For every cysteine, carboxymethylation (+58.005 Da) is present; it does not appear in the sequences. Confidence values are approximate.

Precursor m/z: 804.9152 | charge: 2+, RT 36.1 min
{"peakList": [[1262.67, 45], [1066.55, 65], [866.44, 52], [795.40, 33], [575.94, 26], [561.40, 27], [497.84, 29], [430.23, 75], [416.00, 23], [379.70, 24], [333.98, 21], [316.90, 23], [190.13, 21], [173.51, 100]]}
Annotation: y4 = 430.23; y7 = 795.40; y8 = 866.44; y10 = 1066.55; y12 = 1262.67
Suggested sequence: TSTGPVSIAEVHPEGK (confidence 0.90)
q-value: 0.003

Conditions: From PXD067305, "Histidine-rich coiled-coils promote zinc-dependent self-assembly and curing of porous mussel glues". Sampled organism(s): Mytilus edulis. The peptides result from digestion with trypsin. MS/MS acquired on Orbitrap Fusion.